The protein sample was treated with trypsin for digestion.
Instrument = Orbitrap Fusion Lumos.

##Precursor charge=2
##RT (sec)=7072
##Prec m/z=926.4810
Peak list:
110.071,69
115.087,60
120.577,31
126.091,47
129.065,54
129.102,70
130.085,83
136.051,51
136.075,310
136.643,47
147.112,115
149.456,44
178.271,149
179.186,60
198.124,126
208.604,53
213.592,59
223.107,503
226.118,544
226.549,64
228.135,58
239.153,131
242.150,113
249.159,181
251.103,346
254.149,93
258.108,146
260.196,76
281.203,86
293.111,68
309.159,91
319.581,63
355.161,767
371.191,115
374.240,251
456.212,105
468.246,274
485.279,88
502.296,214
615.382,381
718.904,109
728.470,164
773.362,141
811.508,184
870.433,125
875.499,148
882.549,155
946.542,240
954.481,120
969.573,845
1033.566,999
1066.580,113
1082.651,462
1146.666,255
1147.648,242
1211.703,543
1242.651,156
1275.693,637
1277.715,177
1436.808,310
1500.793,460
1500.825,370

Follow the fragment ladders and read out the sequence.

The precursor ion (m/z 926.4810, charge 2+) has a neutral mass of 1850.947 Da.

y ions, from the C-terminus, starting at water plus a proton (19.018):
y1 147.112: +128.094 = K
y2 260.196: +113.084 = L/I
y3 374.240: +114.044 = N
y4 502.296: +128.056 = Q
y5 615.382: +113.086 = L/I
y6 728.470: +113.088 = L/I
y7 875.499: +147.029 = M(+15.99)
y8 946.542: +71.043 = A
y9 1033.566: +87.024 = S
y10 1146.666: +113.100 = L/I
y11 1275.693: +129.027 = E
y13 1500.793: +225.100 = tentatively P + Q, order unknown
Step from the last y ion to MH+: 351.16 = residues not identified by this step

From these steps alone: [gap 351.16][gap 225.100]ELSAM(ox)LLQNLK. L stands for leucine or isoleucine, which have the same mass.

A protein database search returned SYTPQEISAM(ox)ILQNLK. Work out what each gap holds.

The gap of 351.16 is SYT, calculated 351.143.
The gap of 225.100 is PQ, calculated 225.111.
The peptide's calculated mass is 1850.945 Da.

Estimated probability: 0.99
Fragment annotation:
129.102 y1-H2O
130.085 y1-NH3
136.075 imm Y
147.112 y1
198.124 int PQ-CO
223.107 a2
226.118 int PQ
228.135 int NL
242.150 int LQ
251.103 b2
258.108 int QE
260.196 y2
355.161 int PQE
371.191 int QEI
374.240 y3
468.246 int PQEI
502.296 y4
615.382 y5
728.470 y6
875.499 y7
946.542 y8
969.573 y9-CH4SO
1033.566 y9
1082.651 y10-CH4SO
1146.666 y10
1211.703 y11-CH4SO
1275.693 y11
1436.808 y13-CH4SO
1500.793 y13